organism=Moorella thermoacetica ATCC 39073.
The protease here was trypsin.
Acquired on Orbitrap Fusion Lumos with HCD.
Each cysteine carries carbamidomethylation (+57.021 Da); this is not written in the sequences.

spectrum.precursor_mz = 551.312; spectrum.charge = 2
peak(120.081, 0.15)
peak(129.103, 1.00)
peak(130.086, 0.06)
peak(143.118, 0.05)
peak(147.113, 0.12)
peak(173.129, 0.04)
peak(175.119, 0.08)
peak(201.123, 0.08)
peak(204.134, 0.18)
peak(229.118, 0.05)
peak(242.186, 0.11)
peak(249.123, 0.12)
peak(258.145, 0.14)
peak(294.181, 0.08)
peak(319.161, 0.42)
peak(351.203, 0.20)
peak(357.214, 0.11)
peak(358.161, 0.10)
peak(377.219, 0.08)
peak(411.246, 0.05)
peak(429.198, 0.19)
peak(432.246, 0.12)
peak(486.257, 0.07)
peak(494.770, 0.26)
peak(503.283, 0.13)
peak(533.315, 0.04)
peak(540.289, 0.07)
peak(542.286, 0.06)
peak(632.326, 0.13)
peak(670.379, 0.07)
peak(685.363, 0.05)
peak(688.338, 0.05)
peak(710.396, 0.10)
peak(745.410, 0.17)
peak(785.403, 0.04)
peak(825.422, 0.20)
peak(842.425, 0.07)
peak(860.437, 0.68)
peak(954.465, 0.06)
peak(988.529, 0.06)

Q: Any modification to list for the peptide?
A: Yes. Present: deamidation on N8.

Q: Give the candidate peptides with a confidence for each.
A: LKDLEAIN(+0.98)GK [very high, 99%]

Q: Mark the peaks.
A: y1-H2O 129.10; y1-NH3 130.09; y1 147.11; int. DL-CO 201.12; y2 204.13; int. DL 229.12; b2 242.19; y3 319.16; b3 357.21; int. DLE 358.16; int. DLEA 429.20; y4 432.25; y5-NH3 486.26; y9^2+ 494.77; y5 503.28; y6 632.33; b6 670.38; y7 745.41; y8-H2O 842.43; y8 860.44; y9 988.53